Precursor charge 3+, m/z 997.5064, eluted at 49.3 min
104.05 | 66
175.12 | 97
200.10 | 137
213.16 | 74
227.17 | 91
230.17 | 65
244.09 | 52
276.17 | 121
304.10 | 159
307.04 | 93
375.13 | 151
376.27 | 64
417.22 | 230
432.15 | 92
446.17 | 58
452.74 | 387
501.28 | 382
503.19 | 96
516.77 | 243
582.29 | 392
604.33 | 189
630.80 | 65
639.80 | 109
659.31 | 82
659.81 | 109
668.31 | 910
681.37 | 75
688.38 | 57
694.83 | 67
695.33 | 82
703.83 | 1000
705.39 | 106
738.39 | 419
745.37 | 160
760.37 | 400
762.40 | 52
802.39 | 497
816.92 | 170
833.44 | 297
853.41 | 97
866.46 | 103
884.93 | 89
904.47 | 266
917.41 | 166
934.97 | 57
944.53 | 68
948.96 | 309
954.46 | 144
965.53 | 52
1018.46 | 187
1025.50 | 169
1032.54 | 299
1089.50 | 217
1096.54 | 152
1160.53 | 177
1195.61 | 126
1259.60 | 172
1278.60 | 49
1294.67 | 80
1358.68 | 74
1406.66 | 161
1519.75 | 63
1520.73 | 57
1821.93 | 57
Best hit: (tmt)-NM(ox)ITGAAQMDGAILVVAATDGPM(ox)PQTR [99%]
Molecular formula: C122[13C]4H213N34[15N]O42S3 | Precursor mass error: +3.3 ppm | Explained intensity: 50% | Protein: Elongation factor Tu (tuf, A0ABX6NCX7) | Protein's organism: Oceanidesulfovibrio marinus | Neutral mass: 2989.497 Da | Residues whose order the peaks leave open: N1-I3, T4-G5, M9-D10, G11-A12, P22-M23, P24-Q25
Peak identities: {"175.12": "y1", "276.17": "y2", "501.28": "y4", "745.37": "y6", "802.39": "y7", "917.41": "y8", "1018.46": "y9", "1089.50": "y10", "1160.53": "y11", "1259.60": "y12", "1358.68": "y13", "604.33": "b3", "762.40": "b5", "833.44": "b6", "904.47": "b7", "1032.54": "b8", "1278.60": "b10", "1406.66": "b12", "1519.75": "b13", "681.37": "y6-CH4SO", "738.39": "y7-CH4SO", "853.41": "y8-CH4SO", "954.46": "y9-CH4SO", "1025.50": "y10-CH4SO", "1096.54": "y11-CH4SO", "1195.61": "y12-CH4SO", "1294.67": "y13-CH4SO", "200.10": "int. GAA", "244.09": "int. DGA", "304.10": "int. MDG", "375.13": "int. QMD", "432.15": "int. QMDG", "446.17": "int. AQMD", "104.05": "M immonium", "230.17": "cleaved tag"}

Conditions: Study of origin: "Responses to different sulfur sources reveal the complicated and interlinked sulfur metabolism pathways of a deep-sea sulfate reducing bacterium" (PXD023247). This sample is of Oceanidesulfovibrio marinus origin. Sample details: run type: fraction series; strain: CS1; material: cells. Protein digestion was performed with trypsin. The peptide ions were fragmented by HCD; the mass spectrometer was Q Exactive Plus.